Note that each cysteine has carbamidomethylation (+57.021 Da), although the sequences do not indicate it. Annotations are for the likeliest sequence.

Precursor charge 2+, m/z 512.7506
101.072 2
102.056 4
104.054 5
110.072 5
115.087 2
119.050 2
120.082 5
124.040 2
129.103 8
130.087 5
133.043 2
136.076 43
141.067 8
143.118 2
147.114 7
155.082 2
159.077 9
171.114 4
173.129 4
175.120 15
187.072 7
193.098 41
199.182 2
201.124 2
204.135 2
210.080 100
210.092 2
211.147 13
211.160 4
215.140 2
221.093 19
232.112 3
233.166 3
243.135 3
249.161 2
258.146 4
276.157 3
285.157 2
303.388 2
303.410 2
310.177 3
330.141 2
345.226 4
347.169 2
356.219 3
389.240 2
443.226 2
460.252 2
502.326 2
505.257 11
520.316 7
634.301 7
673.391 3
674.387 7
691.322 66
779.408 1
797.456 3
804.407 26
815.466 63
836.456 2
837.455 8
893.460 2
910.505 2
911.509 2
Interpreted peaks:
175.120 y1 +R
345.226 y3 +GI
505.257 y4 +C
634.301 y5 +E
691.322 y6 +G
804.407 y7 +L
221.093 b2 +GY
193.098 a2
143.118 int LG-CO
171.114 int LG
102.056 imm E
133.043 imm C(cam)
136.076 imm Y
Ranked matches:
1. GYLGECGIR - confident, 99%
Modifications: only the fixed ones
Share of listed intensity explained: 42%
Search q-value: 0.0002
Protein: alanine transaminase (Alat, Q9VYD9)
Protein's organism: Drosophila melanogaster
Order taken from the database: G1-Y2, G7-I8
Likely interfering peptide: GEYGNLIEK, charge 2, m/z 511.76; its peaks: y1 147.114, b2 187.072, y2 276.157, y3 389.240, y4 502.326, y6 673.391, y7 836.456

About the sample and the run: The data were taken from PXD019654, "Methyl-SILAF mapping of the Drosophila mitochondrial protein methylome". Biological source: Drosophila melanogaster. Enzyme used for proteolysis: trypsin. Fragmented by HCD.